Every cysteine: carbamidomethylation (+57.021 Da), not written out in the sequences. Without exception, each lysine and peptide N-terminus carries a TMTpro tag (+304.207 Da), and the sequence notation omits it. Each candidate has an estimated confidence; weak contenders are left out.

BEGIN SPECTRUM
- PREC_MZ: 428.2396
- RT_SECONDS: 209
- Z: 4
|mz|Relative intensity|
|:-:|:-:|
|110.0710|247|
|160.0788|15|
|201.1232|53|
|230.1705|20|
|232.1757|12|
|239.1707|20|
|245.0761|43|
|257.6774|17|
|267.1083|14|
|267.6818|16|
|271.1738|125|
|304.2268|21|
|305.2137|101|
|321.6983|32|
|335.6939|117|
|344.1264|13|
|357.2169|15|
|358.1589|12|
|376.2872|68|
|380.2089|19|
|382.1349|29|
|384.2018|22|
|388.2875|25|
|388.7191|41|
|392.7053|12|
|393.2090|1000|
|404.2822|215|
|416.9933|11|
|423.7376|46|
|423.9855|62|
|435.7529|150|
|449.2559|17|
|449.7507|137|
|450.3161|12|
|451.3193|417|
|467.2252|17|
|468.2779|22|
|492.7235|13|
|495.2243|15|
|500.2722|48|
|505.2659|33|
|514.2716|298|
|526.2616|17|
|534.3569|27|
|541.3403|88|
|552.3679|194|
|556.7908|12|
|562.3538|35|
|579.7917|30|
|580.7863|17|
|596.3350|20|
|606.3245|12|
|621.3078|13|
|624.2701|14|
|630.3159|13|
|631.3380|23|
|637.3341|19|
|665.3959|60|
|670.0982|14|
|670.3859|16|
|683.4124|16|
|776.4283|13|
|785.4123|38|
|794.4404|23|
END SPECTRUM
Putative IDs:
1) VHEDIEMTK: 99%
PTMs: only the fixed ones
Molecular formula: C62[13C]14H126N14[15N]4O23S
Intensity explained: 81%
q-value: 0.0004
Protein match: Excitatory amino acid transporter 2 (SLC1A2, P43004)
Fragment assignments:
110.07  immonium H
245.08  internal ED
267.11  internal HE
267.68  y2-H2O++
271.17  b2++
305.21  cleaved tag
335.69  b3++
358.16  internal EDI
376.29  a1
382.13  internal HED
384.20  b4-H2O++
393.21  b4++
404.28  b1
423.74  p-H2O++++
423.99  p-NH3++++
449.75  b5++
451.32  y1
505.27  b6-H2O++
514.27  b6++
534.36  y2-H2O
541.34  b2
552.37  y2
579.79  b7++
621.31  b8-H2O++
630.32  b8++
665.40  y3-H2O
670.39  b3
683.41  y3
785.41  b4
794.44  y4-H2O

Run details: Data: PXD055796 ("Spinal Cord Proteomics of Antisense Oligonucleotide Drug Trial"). The analysed material came from Homo sapiens. Recorded for this sample: run type: fraction series; material: spinal cord tissue; extract: high-pH reversed-phase peptide fraction; fraction: 60. enzyme=trypsin. Instrument: Orbitrap Astral, HCD.